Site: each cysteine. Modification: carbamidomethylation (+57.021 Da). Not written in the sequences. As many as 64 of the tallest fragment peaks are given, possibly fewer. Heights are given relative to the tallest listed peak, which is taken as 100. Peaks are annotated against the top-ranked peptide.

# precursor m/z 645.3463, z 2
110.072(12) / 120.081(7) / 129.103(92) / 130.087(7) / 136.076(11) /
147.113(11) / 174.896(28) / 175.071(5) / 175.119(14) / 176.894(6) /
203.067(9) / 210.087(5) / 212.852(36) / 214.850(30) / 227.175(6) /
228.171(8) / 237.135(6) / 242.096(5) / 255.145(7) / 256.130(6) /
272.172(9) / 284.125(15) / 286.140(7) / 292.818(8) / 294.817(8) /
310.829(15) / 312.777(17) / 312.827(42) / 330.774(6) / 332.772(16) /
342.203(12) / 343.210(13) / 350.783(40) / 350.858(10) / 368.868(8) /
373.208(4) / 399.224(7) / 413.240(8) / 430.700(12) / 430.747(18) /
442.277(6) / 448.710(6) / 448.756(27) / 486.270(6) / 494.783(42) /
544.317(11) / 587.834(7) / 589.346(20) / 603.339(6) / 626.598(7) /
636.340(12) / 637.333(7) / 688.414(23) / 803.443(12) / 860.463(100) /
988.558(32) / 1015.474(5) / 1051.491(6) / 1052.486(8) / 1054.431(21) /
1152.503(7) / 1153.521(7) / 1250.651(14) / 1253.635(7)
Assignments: y1 = 175.119; y2 = 272.172; y3 = 343.210; y4 = 442.277; y5 = 589.346; y6 = 688.414; y7 = 803.443; y8 = 860.463; y9 = 988.558; y9++ = 494.783; y10++ = 544.317; y11++ = 587.834; b2 = 203.067; y2-NH3 = 255.145; y9-NH3++ = 486.270; b3-H2O = 284.125; a2 = 175.071; parent-H2O++ = 636.340; imm(F) = 120.081
Best candidate: DSVKGDVFVAPR, probability 99%
Molecular formula: C57H92N16O18
Calculated monoisotopic mass: 1288.6776 Da
Precursor mass error: +0.4 ppm
Cleavages seen: 11 of 11
Protein: Mitochondrial tRNA-specific 2-thiouridylase 1 (TRMU, O75648)
Observed mass: 1288.678 Da

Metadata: The sample analysed here came from Homo sapiens. Sample details: material: bladder tissue; method: LC-MS/MS, Q Exactive HF. For digestion, trypsin was used. Fragmentation was carried out by HCD.